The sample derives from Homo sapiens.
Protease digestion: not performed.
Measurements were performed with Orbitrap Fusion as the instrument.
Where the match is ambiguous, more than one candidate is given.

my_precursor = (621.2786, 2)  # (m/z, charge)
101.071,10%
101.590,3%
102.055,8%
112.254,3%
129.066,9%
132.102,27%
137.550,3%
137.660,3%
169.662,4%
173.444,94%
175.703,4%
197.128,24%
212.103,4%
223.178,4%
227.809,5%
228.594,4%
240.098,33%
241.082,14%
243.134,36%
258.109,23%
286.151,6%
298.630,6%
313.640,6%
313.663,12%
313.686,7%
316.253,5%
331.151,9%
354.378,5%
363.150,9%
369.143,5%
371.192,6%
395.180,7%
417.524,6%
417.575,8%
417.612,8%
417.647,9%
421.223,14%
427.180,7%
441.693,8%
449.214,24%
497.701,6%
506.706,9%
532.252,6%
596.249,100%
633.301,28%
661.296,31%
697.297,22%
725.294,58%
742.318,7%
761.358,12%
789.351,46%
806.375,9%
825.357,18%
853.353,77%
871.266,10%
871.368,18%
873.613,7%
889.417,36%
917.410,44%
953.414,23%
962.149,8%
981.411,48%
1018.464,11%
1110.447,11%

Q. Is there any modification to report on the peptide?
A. Yes; oxidation on M4.

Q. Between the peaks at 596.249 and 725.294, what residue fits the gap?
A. The gap is 129.045, which matches glutamate (E), residue mass 129.043.

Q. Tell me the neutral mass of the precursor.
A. Evaluating 2 × (m/z − 1.00728) gives 1240.543 Da.

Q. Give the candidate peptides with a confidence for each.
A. REYM[Oxidation]EQQEI (99%)

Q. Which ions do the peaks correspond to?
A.
y1: 132.10
b2: 286.15
b3: 449.21
b4: 596.25
b4^2+: 298.63
b5: 725.29
b5^2+: 363.15
b6: 853.35
b6^2+: 427.18
b7: 981.41
b8: 1110.45
y2-H2O: 243.13
y3-H2O: 371.19
b4-CH4SO: 532.25
b5-CH4SO: 661.30
b6-CH4SO: 789.35
b7-CH4SO: 917.41
a3: 421.22
a5: 697.30
a6: 825.36
a7: 953.41
immonium Q: 101.07
immonium E: 102.06

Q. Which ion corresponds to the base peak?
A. m/z 596.249 corresponds to b4, i.e. the first 4 residues (REYM), charge 1+.